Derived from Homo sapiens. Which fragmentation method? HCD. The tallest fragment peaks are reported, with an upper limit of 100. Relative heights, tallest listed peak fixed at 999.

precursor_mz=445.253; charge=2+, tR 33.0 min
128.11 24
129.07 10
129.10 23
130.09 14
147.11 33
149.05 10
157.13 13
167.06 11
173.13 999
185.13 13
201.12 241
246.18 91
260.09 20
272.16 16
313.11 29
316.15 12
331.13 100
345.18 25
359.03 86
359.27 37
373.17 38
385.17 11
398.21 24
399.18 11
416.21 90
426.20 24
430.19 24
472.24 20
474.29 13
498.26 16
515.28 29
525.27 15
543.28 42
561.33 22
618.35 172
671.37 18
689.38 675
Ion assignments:
- 147.11: y1 +K
- 246.18: y2 +V
- 359.27: y3 +I
- 474.29: y4 +D
- 561.33: y5 +S
- 618.35: y6 +G
- 689.38: y7 +A
- 201.12: b2 +SL
- 272.16: b3 +A
- 416.21: b5 +GS
- 129.10: y1-H2O
- 130.09: y1-NH3
- 671.37: y7-H2O
- 398.21: b5-H2O
- 173.13: a2
- 129.07: internal-AG
- 157.13: internal-LA-CO
- 185.13: internal-LA
- 260.09: internal-GSD
- 316.15: internal-SDI
- 331.13: internal-AGSD
- 373.17: internal-GSDI
Suggested sequence: SLAGSDIVK
Match confidence: secure, 99%
Competing matches: none
PTMs: none; Formula: C38H68N10O14; Calculated monoisotopic mass: 888.4916 Da; Bond coverage: 7 of 8; Protein match: Cerebellar degeneration-related protein 2 (CDR2, Q01850); Residues: 317-325; Residues the ladder does not order: S1-L2